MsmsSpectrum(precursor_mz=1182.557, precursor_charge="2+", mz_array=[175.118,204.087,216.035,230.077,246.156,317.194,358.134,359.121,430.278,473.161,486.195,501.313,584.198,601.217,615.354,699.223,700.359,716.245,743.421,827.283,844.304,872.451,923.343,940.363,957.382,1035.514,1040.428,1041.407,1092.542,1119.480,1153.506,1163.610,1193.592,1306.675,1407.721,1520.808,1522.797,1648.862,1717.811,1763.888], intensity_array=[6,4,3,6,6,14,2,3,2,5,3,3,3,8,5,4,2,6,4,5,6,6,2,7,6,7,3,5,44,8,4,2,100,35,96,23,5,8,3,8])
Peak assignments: 175.118 -> y1 | 246.156 -> y2 | 317.194 -> y3 | 430.278 -> y4 | 501.313 -> y5 | 615.354 -> y6 | 743.421 -> y7 | 872.451 -> y8 | 1035.514 -> y9 | 1092.542 -> y10 | 1193.592 -> y11 | 1306.675 -> y12 | 1407.721 -> y13 | 1520.808 -> y14 | 1648.862 -> y15 | 1763.888 -> y16 | 230.077 -> b2 | 359.121 -> b3 | 473.161 -> b4 | 601.217 -> b5 | 716.245 -> b6 | 844.304 -> b7 | 957.382 -> b8 | 584.198 -> b5-NH3 | 699.223 -> b6-NH3 | 827.283 -> b7-NH3 | 940.363 -> b8-NH3 | 1040.428 -> b9-H2O | 1041.407 -> b9-NH3 | 1153.506 -> b10-H2O | 358.134 -> int. NQD | 486.195 -> int. NQDQ
Candidate peptides:
  NDENQDQITITGYEQNAIAAR, probability 99%
Modified residues: none; Calculated monoisotopic mass: 2363.0989 Da; Matched intensity: 94%; Bonds covered: 19 of 20; Neutral mass: 2363.099 Da; Stretches of unproven order: N1-D2

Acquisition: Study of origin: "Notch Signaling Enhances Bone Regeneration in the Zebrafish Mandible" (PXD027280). Sample organism: Danio rerio. Recorded for this sample: material: regenerating mandible tissue. For digestion, trypsin was used. The peptides were measured on Q Exactive HF. The peak lists were processed by MaxQuant, which moves fragments of known charge to their 1+ m/z.